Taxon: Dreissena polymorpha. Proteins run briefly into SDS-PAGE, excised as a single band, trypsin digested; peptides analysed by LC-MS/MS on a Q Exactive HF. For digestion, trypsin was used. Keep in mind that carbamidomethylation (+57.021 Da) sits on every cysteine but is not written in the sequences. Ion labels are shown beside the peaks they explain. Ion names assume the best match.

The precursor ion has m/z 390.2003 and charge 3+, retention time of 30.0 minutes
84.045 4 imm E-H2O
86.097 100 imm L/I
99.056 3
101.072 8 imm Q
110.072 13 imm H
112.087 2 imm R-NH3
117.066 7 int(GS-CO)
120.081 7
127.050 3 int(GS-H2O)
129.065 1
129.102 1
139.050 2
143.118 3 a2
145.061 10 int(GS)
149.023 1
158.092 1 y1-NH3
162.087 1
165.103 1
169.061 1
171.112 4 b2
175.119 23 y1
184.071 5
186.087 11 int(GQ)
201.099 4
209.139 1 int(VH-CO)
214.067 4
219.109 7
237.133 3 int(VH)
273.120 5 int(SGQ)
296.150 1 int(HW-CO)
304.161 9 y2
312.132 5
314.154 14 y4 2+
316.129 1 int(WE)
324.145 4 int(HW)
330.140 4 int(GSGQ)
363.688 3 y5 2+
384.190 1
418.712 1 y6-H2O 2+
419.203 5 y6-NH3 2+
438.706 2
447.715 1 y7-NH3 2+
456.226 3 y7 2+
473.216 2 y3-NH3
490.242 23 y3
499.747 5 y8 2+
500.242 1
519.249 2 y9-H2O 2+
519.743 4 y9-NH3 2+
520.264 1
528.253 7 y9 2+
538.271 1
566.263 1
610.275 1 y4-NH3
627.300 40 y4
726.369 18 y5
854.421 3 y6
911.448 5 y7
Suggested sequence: IGSGQVHWER
Chance of being right: 99%
Modified residues: none | Precursor error: +0.5 ppm | Explained intensity: 88% | Cleavages seen: 9 of 9 | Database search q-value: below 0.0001